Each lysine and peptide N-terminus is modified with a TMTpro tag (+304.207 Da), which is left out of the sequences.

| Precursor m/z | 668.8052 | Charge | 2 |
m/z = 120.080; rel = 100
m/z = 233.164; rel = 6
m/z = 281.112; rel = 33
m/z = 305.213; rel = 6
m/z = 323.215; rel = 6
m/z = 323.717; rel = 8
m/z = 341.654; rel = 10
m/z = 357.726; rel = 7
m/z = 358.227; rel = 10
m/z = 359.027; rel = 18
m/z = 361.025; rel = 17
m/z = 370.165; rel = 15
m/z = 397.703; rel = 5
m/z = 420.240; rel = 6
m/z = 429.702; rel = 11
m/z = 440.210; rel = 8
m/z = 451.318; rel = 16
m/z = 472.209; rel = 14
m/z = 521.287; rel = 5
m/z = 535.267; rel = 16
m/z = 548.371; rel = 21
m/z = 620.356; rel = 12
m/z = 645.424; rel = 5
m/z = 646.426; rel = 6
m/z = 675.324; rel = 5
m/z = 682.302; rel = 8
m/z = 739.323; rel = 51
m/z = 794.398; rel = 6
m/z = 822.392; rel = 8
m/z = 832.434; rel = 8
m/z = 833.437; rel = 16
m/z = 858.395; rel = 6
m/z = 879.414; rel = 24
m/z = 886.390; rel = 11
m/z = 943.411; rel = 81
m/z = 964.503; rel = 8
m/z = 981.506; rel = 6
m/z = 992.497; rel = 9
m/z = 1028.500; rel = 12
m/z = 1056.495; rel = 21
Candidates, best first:
#1 DDM(+15.99)GFGLFD (confidence 99%)
Modifications: oxidation on M3 | Theoretical neutral mass: 1335.5978 Da | Precursor mass error: -1.4 ppm | Explained intensity: 62% | Bonds covered: 7 of 8 | Order taken from the database: F8-D9
Fragment annotation: 120.080 (immonium F), 281.112 (y2), 305.213 (whole tag), 420.240 (b1), 535.267 (b2), 675.324 (b4-CH4SO), 682.302 (b3), 739.323 (b4), 822.392 (b5-CH4SO), 858.395 (a5), 879.414 (b6-CH4SO), 886.390 (b5), 943.411 (b6), 992.497 (b7-CH4SO), 1028.500 (a7), 1056.495 (b7)

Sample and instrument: Phosphoproteomics runs (pSer/pThr/pTyr) of TMT-labelled multiplexed samples, acquired in several TMT batches, each fractionated before LC-MS. Sample details: fraction: 1. Proteins were proteolysed with trypsin. The fragments were produced by HCD.